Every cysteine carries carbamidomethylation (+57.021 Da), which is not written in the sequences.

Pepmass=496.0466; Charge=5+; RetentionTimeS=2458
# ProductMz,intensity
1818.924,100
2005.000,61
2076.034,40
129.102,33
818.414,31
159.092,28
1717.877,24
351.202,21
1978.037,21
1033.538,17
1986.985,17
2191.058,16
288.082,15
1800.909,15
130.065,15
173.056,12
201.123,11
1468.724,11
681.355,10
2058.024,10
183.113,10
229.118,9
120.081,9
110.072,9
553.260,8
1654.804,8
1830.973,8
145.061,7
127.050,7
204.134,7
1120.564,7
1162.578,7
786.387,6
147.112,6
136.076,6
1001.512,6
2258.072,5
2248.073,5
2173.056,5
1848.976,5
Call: LDGDAWTNRWVESKHKSDFGK (prob. 0.99)
Modified residues: none
Molecular formula: C110H162N32O34
Monoisotopic mass: 2475.1931 Da
Precursor mass error: +1.4 ppm
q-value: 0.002
Species: Mus musculus
Observed mass: 2475.197 Da
Order taken from the database: L1-D2, N8-V11, S13-K14, S17-D18
Annotated peaks: 110.072 -> immonium H, 120.081 -> immonium F, 129.102 -> y1-H2O, 145.061 -> int. DG-CO, 147.112 -> y1, 159.092 -> immonium W, 173.056 -> int. DG, 201.123 -> a2, 204.134 -> y2, 229.118 -> b2, 288.082 -> int. DGD, 351.202 -> y3, 553.260 -> y5, 681.355 -> y6, 818.414 -> y7, 1033.538 -> y9, 1162.578 -> y10, 1717.877 -> y14, 1800.909 -> y15-H2O, 1818.924 -> y15, 1986.985 -> y16-H2O, 2005.000 -> y16, 2058.024 -> y17-H2O, 2076.034 -> y17, 2173.056 -> y18-H2O, 2191.058 -> y18, 2248.073 -> y19

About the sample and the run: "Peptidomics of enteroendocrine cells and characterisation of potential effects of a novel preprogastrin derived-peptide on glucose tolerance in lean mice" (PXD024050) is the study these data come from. Species sampled: Mus musculus. There was no protease digestion in this experiment. Mass spectrometer used: Q Exactive.